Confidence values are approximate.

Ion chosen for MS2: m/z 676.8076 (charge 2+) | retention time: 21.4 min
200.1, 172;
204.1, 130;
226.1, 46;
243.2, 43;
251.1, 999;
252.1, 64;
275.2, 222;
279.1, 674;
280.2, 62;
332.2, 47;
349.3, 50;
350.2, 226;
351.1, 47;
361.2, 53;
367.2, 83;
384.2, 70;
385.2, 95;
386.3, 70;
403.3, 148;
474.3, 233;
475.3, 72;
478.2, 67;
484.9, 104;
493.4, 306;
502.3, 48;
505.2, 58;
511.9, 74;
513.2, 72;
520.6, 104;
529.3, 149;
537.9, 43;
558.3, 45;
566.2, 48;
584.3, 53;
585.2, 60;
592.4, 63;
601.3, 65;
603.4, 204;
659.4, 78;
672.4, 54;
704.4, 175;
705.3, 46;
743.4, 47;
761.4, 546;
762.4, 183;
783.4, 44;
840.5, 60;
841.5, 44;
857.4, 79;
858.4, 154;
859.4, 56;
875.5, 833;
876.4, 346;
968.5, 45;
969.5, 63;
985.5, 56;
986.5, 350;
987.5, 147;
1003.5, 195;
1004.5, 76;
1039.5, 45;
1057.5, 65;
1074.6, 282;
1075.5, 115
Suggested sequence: DYAQNGTEAQAGK
Match confidence: confident
Alternatives: none
Mods: none | Molecular formula: C55H85N17O23 | Monoisotopic mass: 1351.6004 Da | Mass error: +0.2 ppm | Bonds covered: 10 of 12 | Residues whose order the peaks leave open: D1-Y2, G12-K13
Interpreted peaks:
204.1,y2
251.1,a2
275.2,y3
279.1,b2
332.2,b3-H2O
350.2,b3
351.1,b3 M+1
385.2,y4-H2O
403.3,y4
474.3,y5
475.3,y5 M+1
478.2,b4
493.4,y10-H2O++
502.3,y10++
537.9,y11++
592.4,b5
603.4,y6
704.4,y7
705.3,y7 M+1
743.4,y8-H2O
761.4,y8
762.4,y8 M+1
857.4,y9-H2O
858.4,y9-NH3
859.4,y9-NH3 M+1
875.5,y9
876.4,y9 M+1
985.5,y10-H2O
986.5,y10-NH3
987.5,y10-NH3 M+1
1003.5,y10
1004.5,y10 M+1
1057.5,y11-NH3
1074.6,y11
1075.5,y11 M+1

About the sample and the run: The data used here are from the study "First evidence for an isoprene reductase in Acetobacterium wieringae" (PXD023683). Conditions of this sample: organism: enrichment culture (Acetobacterium wieringae and Comamonas sp.); material: cells; medium: H2/bicarbonate minimal medium; treatment: isoprene; time: 10 days. enzyme=trypsin. Recorded with HCD fragmentation (instrument: Orbitrap Fusion Lumos). Fragment masses are of low resolution, good to about 0.5 m/z.